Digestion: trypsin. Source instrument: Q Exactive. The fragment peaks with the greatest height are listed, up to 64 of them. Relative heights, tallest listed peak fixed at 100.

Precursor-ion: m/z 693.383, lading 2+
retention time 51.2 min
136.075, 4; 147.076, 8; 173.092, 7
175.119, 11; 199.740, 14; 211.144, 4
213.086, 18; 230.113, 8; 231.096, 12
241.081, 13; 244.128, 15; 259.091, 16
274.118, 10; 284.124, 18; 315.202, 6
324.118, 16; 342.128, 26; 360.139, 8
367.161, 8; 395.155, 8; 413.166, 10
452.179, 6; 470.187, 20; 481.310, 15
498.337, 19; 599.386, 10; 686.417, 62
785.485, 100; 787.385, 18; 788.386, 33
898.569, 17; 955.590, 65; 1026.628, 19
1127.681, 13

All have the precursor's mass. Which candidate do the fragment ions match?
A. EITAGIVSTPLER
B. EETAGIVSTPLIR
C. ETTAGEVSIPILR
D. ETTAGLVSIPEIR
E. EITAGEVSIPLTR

EETAGIVSTPLIR, labeled B. In terms of matched b and y ions, the counts are 1 for A, 12 for B, 3 for C, 2 for D and 5 for E.

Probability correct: 0.99
Peak identities: {"y1": 175.12, "y4": 498.34, "y5": 599.39, "y6": 686.42, "y7": 785.49, "y8": 898.57, "y9": 955.59, "y10": 1026.63, "y11": 1127.68, "b2": 259.09, "b3": 360.14, "b8": 787.39, "y4-17": 481.31, "b2-18": 241.08, "b3-18": 342.13, "b4-18": 413.17, "b5-18": 470.19, "a2": 231.10, "internal-TA": 173.09, "internal-PL": 211.14, "internal-TAG": 230.11}